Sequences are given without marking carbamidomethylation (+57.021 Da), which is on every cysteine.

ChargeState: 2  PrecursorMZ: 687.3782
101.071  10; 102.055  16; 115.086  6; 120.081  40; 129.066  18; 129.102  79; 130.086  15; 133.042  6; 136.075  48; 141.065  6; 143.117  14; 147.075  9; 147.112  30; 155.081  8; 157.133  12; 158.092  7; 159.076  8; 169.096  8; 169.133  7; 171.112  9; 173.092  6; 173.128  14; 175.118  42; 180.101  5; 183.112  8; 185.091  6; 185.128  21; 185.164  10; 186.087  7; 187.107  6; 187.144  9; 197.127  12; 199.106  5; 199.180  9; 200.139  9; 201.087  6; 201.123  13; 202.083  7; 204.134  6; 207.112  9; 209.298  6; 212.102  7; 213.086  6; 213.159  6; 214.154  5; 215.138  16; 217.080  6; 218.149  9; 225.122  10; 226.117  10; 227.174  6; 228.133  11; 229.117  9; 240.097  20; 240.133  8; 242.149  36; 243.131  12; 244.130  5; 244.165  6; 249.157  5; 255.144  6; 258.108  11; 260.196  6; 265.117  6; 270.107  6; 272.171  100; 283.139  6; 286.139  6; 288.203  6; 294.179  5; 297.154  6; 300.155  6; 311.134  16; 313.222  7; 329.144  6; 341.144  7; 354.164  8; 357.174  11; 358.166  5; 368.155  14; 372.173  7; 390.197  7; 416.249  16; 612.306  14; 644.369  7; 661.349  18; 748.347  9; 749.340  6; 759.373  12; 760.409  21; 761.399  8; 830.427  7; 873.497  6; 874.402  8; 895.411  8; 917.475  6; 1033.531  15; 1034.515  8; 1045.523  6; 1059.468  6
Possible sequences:
1. IAGVCLVGSTPTAK | 0.99
Mods: only the fixed ones; Molecular formula: C59H104N16O19S; Error: +2.5 ppm; Explained intensity: 24%; Observed mass: 1372.742 Da
Annotated peaks: 129.10 y1-H2O | 242.15 b3 | 147.11 y1 | 185.13 b2 | 661.35 y7 | 416.25 y4 | 1033.53 y10 | 130.09 y1-NH3 | 201.12 y2-NH3 | 157.13 a2 | 200.14 y2-H2O | 218.15 y2 | 133.04 Imm-C(cam) | 873.50 y9 | 214.15 a3

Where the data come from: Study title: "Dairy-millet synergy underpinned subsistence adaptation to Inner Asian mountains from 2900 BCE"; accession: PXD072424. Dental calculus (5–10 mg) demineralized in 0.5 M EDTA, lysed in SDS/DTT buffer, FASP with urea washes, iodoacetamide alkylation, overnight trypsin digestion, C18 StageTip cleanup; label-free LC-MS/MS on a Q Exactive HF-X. Recorded for this sample: organism: Homo sapiens; material: dental calculus; extract: EDTA demineralization, FASP tryptic digest. The protease used was trypsin.